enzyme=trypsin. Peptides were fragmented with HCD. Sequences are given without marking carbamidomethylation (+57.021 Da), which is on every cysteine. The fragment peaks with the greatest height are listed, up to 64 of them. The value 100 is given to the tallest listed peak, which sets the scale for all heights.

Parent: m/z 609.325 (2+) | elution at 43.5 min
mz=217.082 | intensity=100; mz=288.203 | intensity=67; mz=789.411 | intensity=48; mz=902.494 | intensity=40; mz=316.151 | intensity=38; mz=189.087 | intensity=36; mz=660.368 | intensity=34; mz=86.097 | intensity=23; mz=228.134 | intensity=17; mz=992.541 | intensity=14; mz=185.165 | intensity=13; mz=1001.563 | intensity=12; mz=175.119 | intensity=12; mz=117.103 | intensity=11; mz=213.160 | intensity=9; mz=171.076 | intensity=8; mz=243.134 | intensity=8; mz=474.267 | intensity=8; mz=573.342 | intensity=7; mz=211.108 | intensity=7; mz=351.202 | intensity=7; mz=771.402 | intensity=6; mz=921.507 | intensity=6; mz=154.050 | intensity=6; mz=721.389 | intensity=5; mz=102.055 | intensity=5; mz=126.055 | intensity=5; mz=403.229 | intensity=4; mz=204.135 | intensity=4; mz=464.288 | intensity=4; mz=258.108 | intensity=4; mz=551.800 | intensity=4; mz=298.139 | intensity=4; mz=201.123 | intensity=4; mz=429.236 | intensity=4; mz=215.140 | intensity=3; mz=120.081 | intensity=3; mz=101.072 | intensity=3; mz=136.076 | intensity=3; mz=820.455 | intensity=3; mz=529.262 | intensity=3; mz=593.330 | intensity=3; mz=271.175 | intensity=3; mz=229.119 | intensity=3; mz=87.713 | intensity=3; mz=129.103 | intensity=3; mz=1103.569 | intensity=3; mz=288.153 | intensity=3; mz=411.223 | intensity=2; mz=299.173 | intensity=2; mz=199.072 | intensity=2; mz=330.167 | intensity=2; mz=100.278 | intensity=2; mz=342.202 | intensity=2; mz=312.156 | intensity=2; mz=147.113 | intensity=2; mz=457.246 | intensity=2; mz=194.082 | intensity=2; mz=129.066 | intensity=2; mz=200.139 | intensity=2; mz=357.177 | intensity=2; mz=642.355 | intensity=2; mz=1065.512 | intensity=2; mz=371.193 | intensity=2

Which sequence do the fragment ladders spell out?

In neutral form, the 2+ precursor at m/z 609.325 has a mass of 1216.635 Da.

y series, read from the C-terminus, beginning at water plus a proton (19.018):
y1 175.119: +156.101 = R
y2 288.203: +113.084 = L/I
y3 403.229: +115.026 = D
y4 474.267: +71.038 = A
y6 660.368: +186.101 = a gap, perhaps S + V
y7 789.411: +129.043 = E
y8 902.494: +113.083 = L/I
y9 1001.563: +99.069 = V
Between the last y ion and the whole peptide (MH+): 216.08 = a gap, perhaps D + T, or E + S

The b ions, taken from the N-terminus, build up from a proton (1.007):
b2 217.082: +216.075 = a gap, perhaps D + T, or E + S
b3 316.151: +99.069 = V
b4 429.236: +113.085 = L/I

Partial sequence: <216.075>VLE<186.101>ADLR. Leu and Ile weigh the same, so both are written L.

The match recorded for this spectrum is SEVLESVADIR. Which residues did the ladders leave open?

216.075 Da is SE, whose residues add up to 216.075.
186.101 Da is SV, whose residues add up to 186.100.
The whole peptide comes to 1216.630 Da, against 1216.635 measured.

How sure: near certain
Peak identities: 175.119 is y1 +R | 288.203 is y2 +I | 403.229 is y3 +D | 474.267 is y4 +A | 660.368 is y6 +SV | 789.411 is y7 +E | 902.494 is y8 +L | 1001.563 is y9 +V | 217.082 is b2 +SE | 316.151 is b3 +V | 429.236 is b4 +L | 271.175 is y2-NH3 | 457.246 is y4-NH3 | 642.355 is y6-H2O | 771.402 is y7-H2O | 199.072 is b2-H2O | 298.139 is b3-H2O | 411.223 is b4-H2O | 189.087 is a2 | 288.153 is a3 | 185.165 is int VL-CO | 201.123 is int EV-CO | 211.108 is int EV-H2O | 213.160 is int VL | 215.140 is int LE-CO | 229.119 is int EV | 243.134 is int LE | 312.156 is int LES-H2O | 330.167 is int LES | 342.202 is int EVL | 86.097 is L/I immonium | 102.055 is E immonium